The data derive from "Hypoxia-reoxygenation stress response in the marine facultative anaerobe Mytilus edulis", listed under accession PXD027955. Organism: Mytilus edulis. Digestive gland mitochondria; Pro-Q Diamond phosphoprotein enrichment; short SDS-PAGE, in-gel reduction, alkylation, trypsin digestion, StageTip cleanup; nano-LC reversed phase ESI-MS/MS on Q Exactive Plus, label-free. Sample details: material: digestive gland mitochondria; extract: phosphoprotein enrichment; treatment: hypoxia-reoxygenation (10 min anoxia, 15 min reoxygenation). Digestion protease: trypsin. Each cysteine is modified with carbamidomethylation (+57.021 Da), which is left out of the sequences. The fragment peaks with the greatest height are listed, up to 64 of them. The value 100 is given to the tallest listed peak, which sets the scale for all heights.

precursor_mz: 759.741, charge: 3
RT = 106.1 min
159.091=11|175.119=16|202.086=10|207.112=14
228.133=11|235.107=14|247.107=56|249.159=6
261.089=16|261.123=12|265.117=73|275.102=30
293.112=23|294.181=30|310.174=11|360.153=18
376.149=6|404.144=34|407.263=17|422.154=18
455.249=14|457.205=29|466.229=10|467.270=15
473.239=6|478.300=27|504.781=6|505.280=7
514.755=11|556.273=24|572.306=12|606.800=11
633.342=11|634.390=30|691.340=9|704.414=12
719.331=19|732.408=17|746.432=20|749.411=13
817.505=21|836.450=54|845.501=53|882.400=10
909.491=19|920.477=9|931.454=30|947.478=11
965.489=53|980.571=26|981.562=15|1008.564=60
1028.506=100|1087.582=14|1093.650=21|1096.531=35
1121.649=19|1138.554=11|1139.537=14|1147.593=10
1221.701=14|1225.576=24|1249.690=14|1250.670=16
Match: VPNRPPAIYIQPPFDVYYK (near certain, 99%)
Mods: none
Intensity explained: 39%
Bonds covered: 10 of 18
Protein: NRCAM (MEDL_67310, A0A8S3VFB3)
Residues: 866-884
Stretches of unproven order: V1-R4, P5-A7, P13-D15, Y18-K19
Fragment ions:
  310.174 y2
  360.153 internal PFD
  457.205 internal PPFD
  466.229 y7^2
  467.270 b4
  473.239 y3
  504.781 b9^2
  505.280 b9^2 M+1
  514.755 y8^2
  556.273 internal PPFDV
  572.306 y4
  633.342 internal PNRPPA
  704.414 a7
  732.408 b7
  817.505 a8
  845.501 b8
  931.454 y7
  1008.564 b9
  1028.506 y8
  1093.650 a10
  1121.649 b10
  1138.554 y9-H2O
  1139.537 y9-NH3
  1221.701 a11
  1249.690 b11